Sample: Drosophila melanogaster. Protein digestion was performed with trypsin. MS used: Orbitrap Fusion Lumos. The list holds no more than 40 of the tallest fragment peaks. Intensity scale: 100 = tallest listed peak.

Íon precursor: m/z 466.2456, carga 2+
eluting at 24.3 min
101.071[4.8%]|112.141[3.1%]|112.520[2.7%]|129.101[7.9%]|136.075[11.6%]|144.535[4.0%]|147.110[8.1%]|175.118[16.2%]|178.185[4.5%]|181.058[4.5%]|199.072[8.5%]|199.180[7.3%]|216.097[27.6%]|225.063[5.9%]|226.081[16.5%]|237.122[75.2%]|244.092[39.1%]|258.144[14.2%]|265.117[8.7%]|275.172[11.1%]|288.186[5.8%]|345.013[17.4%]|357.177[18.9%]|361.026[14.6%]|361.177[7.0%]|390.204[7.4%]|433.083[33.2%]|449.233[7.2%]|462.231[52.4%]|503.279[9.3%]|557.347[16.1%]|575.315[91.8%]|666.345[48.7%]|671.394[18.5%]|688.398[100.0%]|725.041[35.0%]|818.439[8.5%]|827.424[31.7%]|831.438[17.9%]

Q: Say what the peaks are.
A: 175.12 = y1+ +R | 361.18 = y3+ +AD | 462.23 = y4+ +T | 575.32 = y5+ +L | 688.40 = y6+ +L | 244.09 = b2+ +NE | 357.18 = b3+ +L | 226.08 = b2-H2O+ | 216.10 = a2+

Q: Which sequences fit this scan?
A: NELLTADR 98%

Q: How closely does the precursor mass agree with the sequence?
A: Taking 466.2458 as the calculated m/z, the error equals -0.4 ppm.

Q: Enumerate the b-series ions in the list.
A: b2 and b3.

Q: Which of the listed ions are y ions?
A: y1, y3, y4, y5 and y6.